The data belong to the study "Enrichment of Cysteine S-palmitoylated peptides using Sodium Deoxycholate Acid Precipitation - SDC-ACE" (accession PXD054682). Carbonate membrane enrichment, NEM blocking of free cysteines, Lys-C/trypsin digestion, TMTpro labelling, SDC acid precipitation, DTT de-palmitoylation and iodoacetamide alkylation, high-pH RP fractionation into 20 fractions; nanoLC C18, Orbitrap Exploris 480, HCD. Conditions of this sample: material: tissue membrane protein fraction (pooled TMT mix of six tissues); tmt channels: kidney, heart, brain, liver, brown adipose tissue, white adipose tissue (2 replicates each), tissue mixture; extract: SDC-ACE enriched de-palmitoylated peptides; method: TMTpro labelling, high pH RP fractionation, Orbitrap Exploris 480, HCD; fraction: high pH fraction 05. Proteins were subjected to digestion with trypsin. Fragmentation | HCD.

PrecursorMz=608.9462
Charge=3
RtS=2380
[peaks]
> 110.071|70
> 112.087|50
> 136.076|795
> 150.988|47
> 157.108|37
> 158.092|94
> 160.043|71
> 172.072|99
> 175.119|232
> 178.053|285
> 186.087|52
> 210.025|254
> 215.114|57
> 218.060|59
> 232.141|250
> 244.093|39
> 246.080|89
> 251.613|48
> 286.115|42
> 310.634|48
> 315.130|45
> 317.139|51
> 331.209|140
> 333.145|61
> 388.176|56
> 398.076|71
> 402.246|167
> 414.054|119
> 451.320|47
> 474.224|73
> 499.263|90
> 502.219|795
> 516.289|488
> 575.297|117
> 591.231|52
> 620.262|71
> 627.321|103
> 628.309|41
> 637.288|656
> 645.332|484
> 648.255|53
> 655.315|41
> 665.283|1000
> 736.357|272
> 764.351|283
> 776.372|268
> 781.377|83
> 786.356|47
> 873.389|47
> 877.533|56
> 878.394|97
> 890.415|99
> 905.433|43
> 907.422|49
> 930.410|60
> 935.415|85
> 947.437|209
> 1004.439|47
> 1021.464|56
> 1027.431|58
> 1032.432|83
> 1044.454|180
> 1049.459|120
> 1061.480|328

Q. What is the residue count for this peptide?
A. 16 residues.

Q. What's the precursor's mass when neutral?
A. 1823.817 Da, calculated as (m/z − 1.00728) × 3.

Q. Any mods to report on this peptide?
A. Yes, the peptide is modified: carbamidomethylation on C2.

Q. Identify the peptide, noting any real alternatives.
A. RC(+57.02)ANYVNGNMENAVGR
Reliability: 0.99

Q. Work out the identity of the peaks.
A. 112.087 is imm. R-NH3; 136.076 is imm. Y; 157.108 is y1-H2O; 158.092 is y1-NH3; 172.072 is int. NG; 175.119 is y1; 186.087 is int. AN; 215.114 is y2-NH3; 232.141 is y2; 244.093 is int. EN; 251.613 is b4++; 286.115 is int. NGN; 315.130 is int. ENA; 317.139 is b2; 331.209 is y3; 333.145 is b5++; 388.176 is b3; 402.246 is y4; 474.224 is y9++; 499.263 is y5-NH3; 502.219 is b4; 516.289 is y5; 627.321 is y6-H2O; 628.309 is y6-NH3; 637.288 is a5; 645.332 is y6; 648.255 is b5-NH3; 665.283 is b5; 736.357 is a6; 764.351 is b6; 776.372 is y7; 873.389 is y8-NH3; 878.394 is b7; 890.415 is y8; 907.422 is a8; 930.410 is y9-NH3; 935.415 is b8; 947.437 is y9; 1021.464 is a9; 1032.432 is b9-NH3; 1044.454 is y10-NH3; 1049.459 is b9; 1061.480 is y10

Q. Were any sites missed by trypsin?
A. Yes: after R1 (1 in all).

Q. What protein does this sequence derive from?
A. Neprilysin (Mme, Q61391, Mus musculus), residues 410 to 425.